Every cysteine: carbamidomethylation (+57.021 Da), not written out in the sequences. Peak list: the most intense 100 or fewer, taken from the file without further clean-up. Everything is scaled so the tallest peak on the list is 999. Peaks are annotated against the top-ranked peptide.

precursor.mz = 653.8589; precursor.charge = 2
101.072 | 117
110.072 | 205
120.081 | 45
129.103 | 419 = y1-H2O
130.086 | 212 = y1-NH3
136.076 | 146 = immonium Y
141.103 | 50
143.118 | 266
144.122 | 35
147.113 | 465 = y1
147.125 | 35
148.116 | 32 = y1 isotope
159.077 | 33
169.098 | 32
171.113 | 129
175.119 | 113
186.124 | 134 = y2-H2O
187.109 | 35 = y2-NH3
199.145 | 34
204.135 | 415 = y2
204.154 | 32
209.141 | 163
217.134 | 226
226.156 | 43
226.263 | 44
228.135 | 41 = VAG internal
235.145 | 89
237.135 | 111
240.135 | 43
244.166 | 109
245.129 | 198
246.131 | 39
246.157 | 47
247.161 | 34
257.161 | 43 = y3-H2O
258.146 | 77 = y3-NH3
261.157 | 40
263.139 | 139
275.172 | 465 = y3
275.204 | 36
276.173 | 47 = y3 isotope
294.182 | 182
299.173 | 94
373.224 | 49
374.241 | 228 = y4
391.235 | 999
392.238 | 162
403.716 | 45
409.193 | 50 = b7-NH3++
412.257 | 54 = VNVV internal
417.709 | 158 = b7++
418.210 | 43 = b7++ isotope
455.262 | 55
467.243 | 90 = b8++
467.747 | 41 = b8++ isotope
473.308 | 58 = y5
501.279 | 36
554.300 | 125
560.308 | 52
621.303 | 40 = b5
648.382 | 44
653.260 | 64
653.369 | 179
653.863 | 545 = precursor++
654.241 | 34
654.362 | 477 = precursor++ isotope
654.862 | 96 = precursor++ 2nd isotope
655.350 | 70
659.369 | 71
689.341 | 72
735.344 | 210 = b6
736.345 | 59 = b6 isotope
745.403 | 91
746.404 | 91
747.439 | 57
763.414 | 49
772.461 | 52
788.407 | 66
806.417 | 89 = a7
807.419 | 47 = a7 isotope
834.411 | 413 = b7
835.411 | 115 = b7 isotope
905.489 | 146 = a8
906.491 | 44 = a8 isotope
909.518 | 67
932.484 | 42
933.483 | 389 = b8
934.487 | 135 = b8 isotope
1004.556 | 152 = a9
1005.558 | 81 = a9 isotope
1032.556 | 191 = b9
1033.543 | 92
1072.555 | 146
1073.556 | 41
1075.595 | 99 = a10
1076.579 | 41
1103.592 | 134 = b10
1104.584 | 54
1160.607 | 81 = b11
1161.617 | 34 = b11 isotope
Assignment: SRDYVNVVVAGK
Confidence: 99%
Modified residues: none
Monoisotopic mass: 1305.7041 Da
Matched intensity: 54%
Bond coverage: 7 of 11
Precursor neutral mass: 1305.703 Da
Likely also present: AVQVHLVGEVQK, 2+, precursor 653.88. Ions: 171.11 [b2], 299.17 [b3], 560.31 [y5], 648.38 [b6], 659.37 [y6], 772.46 [y7], 909.52 [y8]

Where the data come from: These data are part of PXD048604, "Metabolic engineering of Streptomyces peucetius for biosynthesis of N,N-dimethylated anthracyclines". The sample derives from Streptomyces peucetius subsp. caesius. Proteolysis was carried out with trypsin. Instrument and fragmentation method: Q Exactive HF, HCD.